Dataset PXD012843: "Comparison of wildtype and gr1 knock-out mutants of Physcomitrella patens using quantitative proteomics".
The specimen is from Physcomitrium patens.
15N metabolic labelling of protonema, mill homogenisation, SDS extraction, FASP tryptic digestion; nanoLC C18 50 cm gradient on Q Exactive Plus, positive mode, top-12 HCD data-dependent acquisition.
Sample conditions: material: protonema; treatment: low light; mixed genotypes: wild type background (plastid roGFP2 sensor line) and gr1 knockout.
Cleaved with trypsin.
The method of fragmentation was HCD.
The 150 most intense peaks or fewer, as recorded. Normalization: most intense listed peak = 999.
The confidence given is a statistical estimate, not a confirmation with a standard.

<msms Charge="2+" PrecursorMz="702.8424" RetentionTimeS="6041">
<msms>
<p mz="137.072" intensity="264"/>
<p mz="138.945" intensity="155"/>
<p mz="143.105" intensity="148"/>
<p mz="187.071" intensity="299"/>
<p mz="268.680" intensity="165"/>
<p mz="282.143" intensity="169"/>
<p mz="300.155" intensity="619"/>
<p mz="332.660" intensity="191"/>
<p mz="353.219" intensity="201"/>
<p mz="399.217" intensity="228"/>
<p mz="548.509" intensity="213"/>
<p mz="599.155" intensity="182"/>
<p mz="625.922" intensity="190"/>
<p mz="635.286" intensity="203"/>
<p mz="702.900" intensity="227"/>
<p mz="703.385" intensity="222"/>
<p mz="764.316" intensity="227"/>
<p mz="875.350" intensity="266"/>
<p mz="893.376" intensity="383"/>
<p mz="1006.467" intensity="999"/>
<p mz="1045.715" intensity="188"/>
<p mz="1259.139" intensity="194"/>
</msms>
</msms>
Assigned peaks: y5 635.286 | y6 +E 764.316 | y7 +E 893.376 | y8 +L 1006.467 | b2 +EG 187.071 | b3 +L 300.155 | b4 +V 399.217 | y7-H2O 875.350 | b3-H2O 282.143
Best candidate: EGLVLEETEEEK - 0.99
Modified residues: none
Chemical formula: C59H97N13O26
Calculated monoisotopic mass: 1403.6668 Da
Matched intensity: 57%
Bonds covered: 6 of 11
Precursor neutral mass: 1403.670 Da